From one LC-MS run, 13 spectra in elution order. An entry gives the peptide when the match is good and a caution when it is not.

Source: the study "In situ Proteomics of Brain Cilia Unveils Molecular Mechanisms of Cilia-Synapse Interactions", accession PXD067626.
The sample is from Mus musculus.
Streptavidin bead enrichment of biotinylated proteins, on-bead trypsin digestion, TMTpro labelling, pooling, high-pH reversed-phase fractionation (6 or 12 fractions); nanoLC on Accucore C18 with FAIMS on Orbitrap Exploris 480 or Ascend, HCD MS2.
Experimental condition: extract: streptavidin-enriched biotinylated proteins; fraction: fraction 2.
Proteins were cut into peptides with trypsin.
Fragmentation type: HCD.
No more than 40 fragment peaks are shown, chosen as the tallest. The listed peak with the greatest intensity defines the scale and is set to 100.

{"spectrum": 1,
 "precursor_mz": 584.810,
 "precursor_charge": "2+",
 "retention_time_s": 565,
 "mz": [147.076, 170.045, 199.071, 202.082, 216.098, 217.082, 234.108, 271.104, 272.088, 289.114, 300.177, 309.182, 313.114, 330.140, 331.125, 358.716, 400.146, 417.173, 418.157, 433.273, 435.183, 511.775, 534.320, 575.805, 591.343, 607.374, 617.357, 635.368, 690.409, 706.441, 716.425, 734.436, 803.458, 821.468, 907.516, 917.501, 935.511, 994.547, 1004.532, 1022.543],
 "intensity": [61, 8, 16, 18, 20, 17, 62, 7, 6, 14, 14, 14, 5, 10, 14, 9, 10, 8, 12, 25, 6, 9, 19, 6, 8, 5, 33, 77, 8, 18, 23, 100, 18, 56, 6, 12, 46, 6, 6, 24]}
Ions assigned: y1 +Q 147.076; y2 +S 234.108; y4 +SN 435.183; b1 +[TMTpro]-Q 433.273; b2 +T 534.320; b3 +T 635.368; b4 +V 734.436; b5 +S 821.468; b6 +N 935.511; b7 +S 1022.543; y2-18 216.098; y2-17 217.082; y3-18 330.140; y3-17 331.125; y4-18 417.173; y4-17 418.157; b3-18 617.357; b4-18 716.425; b5-18 803.458; b6-18 917.501; b7-18 1004.532; a3 607.374; a4 706.441; a6 907.516; a7 994.547; parent-18(2+) 575.805; int(SN) 202.082; int(SNS-18) 271.104; int(SNS) 289.114
Peptide call: [TMTpro]-QTTVSNSQ
Probability correct: 99%
Protein: 14-3-3 protein beta/alpha (Ywhab, Q9CQV8)

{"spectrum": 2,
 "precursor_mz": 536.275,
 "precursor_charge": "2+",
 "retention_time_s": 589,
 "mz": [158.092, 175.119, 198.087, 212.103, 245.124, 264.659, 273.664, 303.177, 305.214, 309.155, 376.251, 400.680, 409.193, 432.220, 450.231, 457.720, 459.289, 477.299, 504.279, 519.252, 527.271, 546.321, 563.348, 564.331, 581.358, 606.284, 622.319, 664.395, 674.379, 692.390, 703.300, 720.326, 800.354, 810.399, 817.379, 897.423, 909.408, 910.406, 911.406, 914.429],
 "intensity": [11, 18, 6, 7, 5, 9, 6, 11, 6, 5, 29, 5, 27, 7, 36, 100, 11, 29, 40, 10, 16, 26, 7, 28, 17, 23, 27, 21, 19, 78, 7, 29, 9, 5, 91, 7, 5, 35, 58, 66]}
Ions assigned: no ion series assigned
Peptide call: no reliable match

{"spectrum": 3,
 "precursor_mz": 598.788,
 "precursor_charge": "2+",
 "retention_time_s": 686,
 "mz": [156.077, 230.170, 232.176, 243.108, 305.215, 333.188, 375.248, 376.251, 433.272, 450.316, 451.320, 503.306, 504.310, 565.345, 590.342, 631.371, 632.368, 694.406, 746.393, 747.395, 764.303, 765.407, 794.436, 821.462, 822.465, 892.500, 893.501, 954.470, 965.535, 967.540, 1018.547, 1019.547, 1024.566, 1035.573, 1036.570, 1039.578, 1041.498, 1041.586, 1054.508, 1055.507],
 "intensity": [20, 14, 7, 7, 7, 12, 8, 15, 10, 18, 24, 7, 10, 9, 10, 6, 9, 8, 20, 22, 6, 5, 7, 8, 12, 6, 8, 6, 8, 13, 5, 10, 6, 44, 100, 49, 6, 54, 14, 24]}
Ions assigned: y1 +H 156.077; y2 +S 243.108; y6 764.303; b1 +[TMTpro]-Q 433.272; b3 +PT 631.371; b4 +Y 794.436; b5 +C[Carbamidomethyl] 954.470; b6 +S 1041.498; cleaved tag 305.215
Peptide call: [TMTpro]-QPTYC[Carbamidomethyl]SH
Probability correct: 60%

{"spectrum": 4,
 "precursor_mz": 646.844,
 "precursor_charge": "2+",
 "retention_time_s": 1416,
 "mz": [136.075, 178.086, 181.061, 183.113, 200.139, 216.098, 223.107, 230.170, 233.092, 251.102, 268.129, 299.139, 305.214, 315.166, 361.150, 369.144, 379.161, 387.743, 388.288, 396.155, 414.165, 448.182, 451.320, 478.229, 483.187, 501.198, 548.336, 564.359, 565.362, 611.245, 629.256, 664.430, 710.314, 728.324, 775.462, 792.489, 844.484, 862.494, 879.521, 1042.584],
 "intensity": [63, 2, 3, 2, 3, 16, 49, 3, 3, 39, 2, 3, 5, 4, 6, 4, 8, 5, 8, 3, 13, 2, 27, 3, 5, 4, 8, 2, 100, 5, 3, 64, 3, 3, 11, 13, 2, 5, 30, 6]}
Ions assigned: y1 +K[TMTpro] 451.320; y2 +N 565.362; y3 +V 664.430; y4 +Q 792.489; y5 +S 879.521; y6 +Y 1042.584; b2 +SY 251.102; b3 +Y 414.165; b4 +S 501.198; b5 +Q 629.256; b6 +V 728.324; y2-17 548.336; y4-17 775.462; y5-17 862.494; b2-18 233.092; b3-18 396.155; b4-18 483.187; b5-18 611.245; b6-18 710.314; a2 223.107; int(SQ) 216.098; int(SQV) 315.166; int(YSQ-18) 361.150; int(YSQ) 379.161; int(YSQV) 478.229; Y immonium 136.075; cleaved tag 305.214
Peptide call: SYYSQVNK[TMTpro]
Probability correct: 99%
Protein: Protein SCAI (Scai, Q8C8N2)

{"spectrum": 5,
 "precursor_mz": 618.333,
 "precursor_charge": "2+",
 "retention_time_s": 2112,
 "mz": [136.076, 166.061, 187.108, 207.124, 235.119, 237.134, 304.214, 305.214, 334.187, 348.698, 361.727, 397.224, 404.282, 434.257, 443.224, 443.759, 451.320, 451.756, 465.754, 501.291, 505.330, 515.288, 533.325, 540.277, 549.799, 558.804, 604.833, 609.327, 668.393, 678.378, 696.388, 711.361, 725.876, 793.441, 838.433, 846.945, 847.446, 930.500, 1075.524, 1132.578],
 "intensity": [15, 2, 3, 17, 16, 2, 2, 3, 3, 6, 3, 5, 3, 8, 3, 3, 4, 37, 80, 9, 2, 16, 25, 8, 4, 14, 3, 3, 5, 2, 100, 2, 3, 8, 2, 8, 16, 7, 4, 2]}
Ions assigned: y4 443.224; y5 +P 540.277; b1 +[TMTpro]-E 434.257; b2 +V 533.325; b3 +Y 696.388; b4 +P 793.441; b5 +H 930.500; b5(2+) 465.754; b6(2+) +V 515.288; b7(2+) +S 558.804; b3-18 678.378; b7-18(2+) 549.799; a2 505.330; a3 668.393; parent-18(2+) 609.327; int(VS) 187.108; int(PH-28) 207.124; int(PH) 235.119; int(HV) 237.134; int(PHV) 334.187; Y immonium 136.076; cleaved tag 305.214
Peptide call: [TMTpro]-EVYPHVST
Probability correct: 99%
Protein: Cullin-associated NEDD8-dissociated protein 1 (Cand1, Q6ZQ38)

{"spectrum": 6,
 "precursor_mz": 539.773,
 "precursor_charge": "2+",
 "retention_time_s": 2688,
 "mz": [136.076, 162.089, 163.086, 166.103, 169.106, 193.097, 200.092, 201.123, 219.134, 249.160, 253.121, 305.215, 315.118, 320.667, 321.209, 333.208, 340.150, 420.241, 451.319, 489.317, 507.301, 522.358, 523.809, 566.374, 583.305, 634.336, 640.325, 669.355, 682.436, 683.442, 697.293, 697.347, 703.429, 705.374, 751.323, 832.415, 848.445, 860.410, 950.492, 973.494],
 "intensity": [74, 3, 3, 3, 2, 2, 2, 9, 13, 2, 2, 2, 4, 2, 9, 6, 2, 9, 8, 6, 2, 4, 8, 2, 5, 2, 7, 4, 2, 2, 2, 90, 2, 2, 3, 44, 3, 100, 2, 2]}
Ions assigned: y2 +LS 219.134; b1 +[TMTpro]-D 420.241; b2 +Y 583.305; b3 +G 640.325; b4 +G 697.347; b5 +Y 860.410; b6 +L 973.494; y2-18 201.123; a4 669.355; a5 832.415; Y immonium 136.076; cleaved tag 305.215
Peptide call: [TMTpro]-DYGGYLS
Probability correct: 99%
Protein: A-type potassium channel modulatory protein DPP6 (Dpp6, Q9Z218)

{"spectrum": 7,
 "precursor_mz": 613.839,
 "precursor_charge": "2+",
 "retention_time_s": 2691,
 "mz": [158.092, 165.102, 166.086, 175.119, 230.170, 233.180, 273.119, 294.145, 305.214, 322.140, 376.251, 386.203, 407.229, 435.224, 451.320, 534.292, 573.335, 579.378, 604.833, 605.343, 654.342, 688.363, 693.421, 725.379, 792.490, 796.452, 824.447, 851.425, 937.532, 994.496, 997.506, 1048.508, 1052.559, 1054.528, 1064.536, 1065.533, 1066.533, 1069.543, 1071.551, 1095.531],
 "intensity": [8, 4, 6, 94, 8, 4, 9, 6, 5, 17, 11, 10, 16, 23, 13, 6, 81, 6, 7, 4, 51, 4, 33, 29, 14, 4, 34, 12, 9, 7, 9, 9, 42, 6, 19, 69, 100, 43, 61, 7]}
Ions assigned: y1 +R 175.119; y5 573.335; y6 +D 688.363; y7 +Y 851.425; b1 +[TMTpro]-A 376.251; b3 +YD 654.342; b4 +A 725.379; b5 +V 824.447; b6 +L 937.532; b7 +D 1052.559; y1-17 158.092; y2-17 273.119; y3-17 386.203; a5 796.452; parent-18(2+) 604.833; cleaved tag 305.214
Peptide call: [TMTpro]-AYDAVLDR
Probability correct: 99%
Protein: Mitogen-activated protein kinase 10 (Mapk10, Q61831)

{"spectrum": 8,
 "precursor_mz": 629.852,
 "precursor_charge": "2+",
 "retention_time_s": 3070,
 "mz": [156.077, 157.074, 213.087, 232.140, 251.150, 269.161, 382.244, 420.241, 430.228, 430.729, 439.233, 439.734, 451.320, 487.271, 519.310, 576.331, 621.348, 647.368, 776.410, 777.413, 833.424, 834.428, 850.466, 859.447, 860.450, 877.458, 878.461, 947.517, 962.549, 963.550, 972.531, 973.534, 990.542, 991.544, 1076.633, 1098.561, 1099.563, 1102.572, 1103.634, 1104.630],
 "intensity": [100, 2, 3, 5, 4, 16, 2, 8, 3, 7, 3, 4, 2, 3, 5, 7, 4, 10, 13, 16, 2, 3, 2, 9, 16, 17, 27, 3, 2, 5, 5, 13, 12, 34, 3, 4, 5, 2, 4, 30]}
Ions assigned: y1 +H 156.077; y2 +L 269.161; y3 +L 382.244; b1 +[TMTpro]-D 420.241; b2 +V 519.310; b3 +G 576.331; b4 +A 647.368; b5 +E 776.410; b6 +T 877.458; b7 +L 990.542; b8 +L 1103.634; y2-18 251.150; b6-18 859.447; b7-18 972.531; a7 962.549
Peptide call: [TMTpro]-DVGAETLLH
Probability correct: 99%
Protein: Cytosolic non-specific dipeptidase (Cndp2, Q9D1A2)

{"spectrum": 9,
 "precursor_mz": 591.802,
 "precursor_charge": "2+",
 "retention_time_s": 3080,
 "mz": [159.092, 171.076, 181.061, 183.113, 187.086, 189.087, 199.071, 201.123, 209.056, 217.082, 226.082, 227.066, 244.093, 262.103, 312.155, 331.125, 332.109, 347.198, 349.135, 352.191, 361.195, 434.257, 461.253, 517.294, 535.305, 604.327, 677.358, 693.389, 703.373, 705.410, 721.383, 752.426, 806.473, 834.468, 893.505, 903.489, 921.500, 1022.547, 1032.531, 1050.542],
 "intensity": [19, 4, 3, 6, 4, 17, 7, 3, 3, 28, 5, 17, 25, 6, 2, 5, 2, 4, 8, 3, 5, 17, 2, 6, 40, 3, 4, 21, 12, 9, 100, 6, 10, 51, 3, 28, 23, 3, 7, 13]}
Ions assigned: y2 +EN 262.103; y3 +S 349.135; b1 +[TMTpro]-E 434.257; b2 +T 535.305; b3 +W 721.383; b4 +L 834.468; b5 +S 921.500; b6 +E 1050.542; y2-18 244.093; y3-18 331.125; y3-17 332.109; b2-18 517.294; b3-18 703.373; b5-18 903.489; b6-18 1032.531; a3 693.389; a4 806.473; a5 893.505; a6 1022.547; int(LS-18) 183.113; int(SE-28) 189.087; int(SE-18) 199.071; int(LS) 201.123; int(SE) 217.082; W immonium 159.092
Peptide call: [TMTpro]-ETWLSEN
Probability correct: 99%

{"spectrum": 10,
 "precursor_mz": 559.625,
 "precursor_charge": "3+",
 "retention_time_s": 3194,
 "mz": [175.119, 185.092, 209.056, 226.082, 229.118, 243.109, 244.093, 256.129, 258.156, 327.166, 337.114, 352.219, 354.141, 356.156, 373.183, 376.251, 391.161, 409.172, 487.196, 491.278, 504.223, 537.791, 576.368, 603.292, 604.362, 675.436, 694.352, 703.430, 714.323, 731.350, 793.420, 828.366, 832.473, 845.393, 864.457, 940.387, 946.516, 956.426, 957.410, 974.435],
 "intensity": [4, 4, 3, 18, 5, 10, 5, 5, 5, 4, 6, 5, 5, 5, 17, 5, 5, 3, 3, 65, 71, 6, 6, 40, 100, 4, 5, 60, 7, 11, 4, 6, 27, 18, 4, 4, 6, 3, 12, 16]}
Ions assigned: y1 +R 175.119; y2 +T[Dehydrated] 258.156; y3 +D 373.183; y4 +M 504.223; y5 +V 603.292; y6 +Q 731.350; y7 +N 845.393; y8 +E 974.435; b1 +[TMTpro]-A 376.251; b2 +D 491.278; b3 +I 604.362; b4 +V 703.430; b5 +E 832.473; b6 +N 946.516; y3-17 356.156; y4-17 487.196; y6-17 714.323; y7-17 828.366; y8-18 956.426; y8-17 957.410; a3 576.368; a4 675.436; int(EN-18) 226.082; int(DI) 229.118; int(NQ) 243.109; int(EN) 244.093
Peptide call: [TMTpro]-ADIVENQVMDT[Dehydrated]R
Probability correct: 85%
Protein: Glutathione S-transferase Mu 1 (Gstm1, P10649)

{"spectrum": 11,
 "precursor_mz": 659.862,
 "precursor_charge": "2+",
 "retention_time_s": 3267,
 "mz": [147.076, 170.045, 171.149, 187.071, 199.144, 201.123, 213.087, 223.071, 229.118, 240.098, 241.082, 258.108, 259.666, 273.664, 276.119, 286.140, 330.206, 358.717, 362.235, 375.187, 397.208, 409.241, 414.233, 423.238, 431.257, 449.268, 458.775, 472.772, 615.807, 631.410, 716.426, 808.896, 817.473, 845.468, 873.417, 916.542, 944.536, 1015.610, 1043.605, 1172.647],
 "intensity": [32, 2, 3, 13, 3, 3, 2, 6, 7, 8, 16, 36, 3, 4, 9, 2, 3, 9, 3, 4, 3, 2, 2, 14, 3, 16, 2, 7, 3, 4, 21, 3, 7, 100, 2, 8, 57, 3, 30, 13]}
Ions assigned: y1 +Q 147.076; y2 +E 276.119; y3 +V 375.187; b1 +[TMTpro]-G 362.235; b2 +S 449.268; b5 +PLG 716.426; b6 +E 845.468; b7 +V 944.536; b8 +V 1043.605; b9 +E 1172.647; y2-18 258.108; b2-18 431.257; a6 817.473; a7 916.542; a8 1015.610; int(VV-28) 171.149; int(GE) 187.071; int(VV) 199.144; int(EV-28) 201.123; int(EV) 229.118; int(GEV) 286.140; int(PLGE) 397.208
Peptide call: [TMTpro]-GSPLGEVVEQ
Probability correct: 99%
Protein: Small ribosomal subunit protein mS29 (Dap3, Q9ER88)

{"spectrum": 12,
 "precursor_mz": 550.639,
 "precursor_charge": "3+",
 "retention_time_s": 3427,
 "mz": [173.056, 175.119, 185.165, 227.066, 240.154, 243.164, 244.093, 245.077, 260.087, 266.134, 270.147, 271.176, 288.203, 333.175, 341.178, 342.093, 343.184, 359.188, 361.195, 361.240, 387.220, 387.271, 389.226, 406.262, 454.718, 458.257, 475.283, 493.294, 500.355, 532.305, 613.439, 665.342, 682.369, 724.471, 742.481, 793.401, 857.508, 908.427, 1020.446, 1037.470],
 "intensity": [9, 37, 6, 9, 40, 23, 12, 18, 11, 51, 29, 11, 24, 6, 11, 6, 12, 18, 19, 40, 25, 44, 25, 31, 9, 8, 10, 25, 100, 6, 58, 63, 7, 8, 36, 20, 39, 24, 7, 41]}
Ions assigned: y1 +R 175.119; y2 +I 288.203; y3 +V 387.271; y4 +L 500.355; y5 +I 613.439; y6 +E 742.481; y7 +D 857.508; b1 +[TMTpro]-T 406.262; b2 +S 493.294; b4 +GN[Deamidated] 665.342; b5 +Q 793.401; b6 +D 908.427; b7 +E 1037.470; y2-17 271.176; y6-18 724.471; b2-18 475.283; b3-18 532.305; b7-17 1020.446; int(GN[Deamidated]) 173.056; int(DE-18) 227.066; int(N[Deamidated]Q) 244.093; int(DE) 245.077; int(SGN[Deamidated]) 260.087
Peptide call: [TMTpro]-TSGN[Deamidated]QDEILVIR
Probability correct: 99%
Protein: Dynamin-1 (Dnm1, P39053)

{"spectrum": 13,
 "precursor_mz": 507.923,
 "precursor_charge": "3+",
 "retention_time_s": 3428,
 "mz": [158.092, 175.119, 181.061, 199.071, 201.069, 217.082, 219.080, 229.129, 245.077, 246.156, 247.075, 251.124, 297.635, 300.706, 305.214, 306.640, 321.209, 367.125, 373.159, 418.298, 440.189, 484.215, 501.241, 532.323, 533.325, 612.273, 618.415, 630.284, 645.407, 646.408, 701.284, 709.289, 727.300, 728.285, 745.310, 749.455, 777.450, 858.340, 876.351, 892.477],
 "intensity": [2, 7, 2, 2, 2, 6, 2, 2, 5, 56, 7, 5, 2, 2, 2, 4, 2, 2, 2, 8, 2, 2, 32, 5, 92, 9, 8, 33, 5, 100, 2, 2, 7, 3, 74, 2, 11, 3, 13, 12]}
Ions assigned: y1 +R 175.119; y2 +A 246.156; y5 +GT[Dehydrated]D 501.241; y5(2+) 251.124; y6 +E 630.284; y7 +D 745.310; y7(2+) 373.159; y8 +M 876.351; b1 +[TMTpro]-L 418.298; b2 +D 533.325; b3 +L 646.408; b4 +M 777.450; b5 +D 892.477; y1-17 158.092; y2-17 229.129; y5-17 484.215; y6-18 612.273; y6-18(2+) 306.640; y7-18 727.300; y7-17 728.285; y8-18 858.340; a3 618.415; a4 749.455; int(T[Dehydrated]D-18) 181.061; int(T[Dehydrated]D) 199.071; int(DE-28) 217.082; int(MD-28) 219.080; int(DE) 245.077; int(MD) 247.075; cleaved tag 305.214
Peptide call: [TMTpro]-LDLMDEGT[Dehydrated]DAR
Probability correct: 65%
Other contenders: [TMTpro]-LDLMDEGTD[Dehydrated]AR, 20%